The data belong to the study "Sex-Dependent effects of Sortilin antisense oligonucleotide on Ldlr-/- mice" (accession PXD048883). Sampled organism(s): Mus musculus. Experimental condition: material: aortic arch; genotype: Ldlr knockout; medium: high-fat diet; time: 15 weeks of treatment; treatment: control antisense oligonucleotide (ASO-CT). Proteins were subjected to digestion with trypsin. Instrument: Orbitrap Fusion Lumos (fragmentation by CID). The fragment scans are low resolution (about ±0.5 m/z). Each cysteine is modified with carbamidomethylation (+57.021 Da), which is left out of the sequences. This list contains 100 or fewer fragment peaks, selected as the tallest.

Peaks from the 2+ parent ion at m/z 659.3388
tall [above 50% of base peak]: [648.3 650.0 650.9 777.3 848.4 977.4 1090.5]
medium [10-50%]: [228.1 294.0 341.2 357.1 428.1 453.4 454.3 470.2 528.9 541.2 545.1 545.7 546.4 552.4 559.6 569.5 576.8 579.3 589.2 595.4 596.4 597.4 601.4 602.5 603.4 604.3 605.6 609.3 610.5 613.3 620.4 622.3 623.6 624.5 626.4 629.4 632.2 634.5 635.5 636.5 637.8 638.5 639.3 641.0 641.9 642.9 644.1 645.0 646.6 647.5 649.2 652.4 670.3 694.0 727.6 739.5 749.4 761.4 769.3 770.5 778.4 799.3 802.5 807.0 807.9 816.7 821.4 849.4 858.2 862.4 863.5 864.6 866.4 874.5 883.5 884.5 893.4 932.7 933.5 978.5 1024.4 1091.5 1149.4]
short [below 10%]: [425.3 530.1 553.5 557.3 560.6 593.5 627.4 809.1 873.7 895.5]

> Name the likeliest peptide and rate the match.
INLEAEPQEFK (confidence 0.99)

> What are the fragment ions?
228.1 = b2 | 294.0 = y2 | 341.2 = b3 | 470.2 = b4 | 541.2 = b5 | 648.3 = y5 | 649.2 = y5 13C | 650.0 = parent-H2O^2 | 670.3 = b6 | 777.3 = y6 | 778.4 = y6 13C | 848.4 = y7 | 849.4 = y7 13C | 977.4 = y8 | 978.5 = y8 13C | 1024.4 = b9 | 1090.5 = y9 | 1091.5 = y9 13C

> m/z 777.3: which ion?
m/z 777.3 is labelled y6, which refers to the last 6 residues (EPQEFK), charge 1+.